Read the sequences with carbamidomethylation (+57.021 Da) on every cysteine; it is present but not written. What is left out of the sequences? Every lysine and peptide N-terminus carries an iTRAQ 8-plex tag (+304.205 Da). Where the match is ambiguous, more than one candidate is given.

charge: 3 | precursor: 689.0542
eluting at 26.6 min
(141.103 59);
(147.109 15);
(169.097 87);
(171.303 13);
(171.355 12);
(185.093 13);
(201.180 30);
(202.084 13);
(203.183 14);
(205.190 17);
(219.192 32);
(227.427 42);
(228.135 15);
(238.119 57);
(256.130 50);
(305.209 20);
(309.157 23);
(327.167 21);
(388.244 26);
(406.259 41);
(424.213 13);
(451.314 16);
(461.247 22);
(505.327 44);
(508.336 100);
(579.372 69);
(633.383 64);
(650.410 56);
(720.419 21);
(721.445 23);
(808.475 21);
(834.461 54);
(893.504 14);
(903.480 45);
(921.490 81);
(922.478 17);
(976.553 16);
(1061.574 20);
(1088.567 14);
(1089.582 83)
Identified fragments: {"451.314": "y1+", "508.336": "y2+", "579.372": "y3+", "650.410": "y4+", "721.445": "y5+", "808.475": "y6+", "976.553": "y8+", "406.259": "b1+", "505.327": "b2+", "633.383": "b3+", "720.419": "b4+", "834.461": "b5+", "921.490": "b6+", "1089.582": "b8+", "903.480": "b6-H2O+", "141.103": "internal PA-CO", "169.097": "internal PA", "185.093": "internal SP", "228.135": "internal VQ", "238.119": "internal SPA-H2O", "256.130": "internal SPA", "424.213": "internal PAPAS", "305.209": "whole tag"}
ID: TVQSNSPAPASAAAGK
Assignment confidence: 99%
Modifications: only the fixed ones
Molecular formula: C74[13C]14H149N25[15N]2O29
Theoretical neutral mass: 2064.1425 Da
Mass error: -0.8 ppm
Bond coverage: 13 of 15
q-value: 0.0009

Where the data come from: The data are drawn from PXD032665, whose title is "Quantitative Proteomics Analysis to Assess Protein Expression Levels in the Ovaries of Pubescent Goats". Organism(s): Capra hircus. Experimental condition: strain: Anhui white goat; material: ovary; itraq mix: prepubertal and pubertal ovaries. The digestion used trypsin. Recorded on Q Exactive HF.